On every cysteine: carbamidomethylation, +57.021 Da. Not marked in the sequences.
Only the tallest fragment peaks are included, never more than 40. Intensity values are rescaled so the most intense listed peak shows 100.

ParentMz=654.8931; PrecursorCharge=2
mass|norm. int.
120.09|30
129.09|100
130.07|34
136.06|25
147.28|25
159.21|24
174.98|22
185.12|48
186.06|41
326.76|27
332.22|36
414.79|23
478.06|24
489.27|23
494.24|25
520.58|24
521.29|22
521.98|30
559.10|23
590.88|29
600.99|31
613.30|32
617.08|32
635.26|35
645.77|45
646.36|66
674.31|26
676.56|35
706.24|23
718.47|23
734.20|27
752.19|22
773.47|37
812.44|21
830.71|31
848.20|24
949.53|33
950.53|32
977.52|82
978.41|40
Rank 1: RFVTAVVGFGKK
How sure: almost certain, 99%
Mods: none
Calculated monoisotopic mass: 1307.7714 Da
Bond coverage: 5 of 11
From protein: Small ribosomal subunit protein eS30z/eS30y/eS30x (RPS30A, P49689)
Species: Arabidopsis thaliana
Observed mass: 1307.772 Da
Fragment annotation:
129.09  a1 or y1-H2O
977.52  b9
645.77  p-H2O²⁺
978.41  b9 iso1
773.47  b7
332.22  y3
635.26  y6
120.09  imm F
734.20  y7
674.31  b6
494.24  y10-H2O²⁺
147.28  y1
489.27  b9²⁺
812.44  b8-H2O

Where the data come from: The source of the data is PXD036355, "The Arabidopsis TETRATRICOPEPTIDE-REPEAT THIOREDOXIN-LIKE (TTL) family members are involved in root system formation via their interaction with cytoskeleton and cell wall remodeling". Source organism: Arabidopsis thaliana. Sample conditions: material: seedlings (2-week-old); extract: anti-GFP immunoprecipitate. The proteins underwent trypsin digestion. Mass spectrometer used: Orbitrap Fusion. MS2 resolution: low (0.5 m/z tolerance).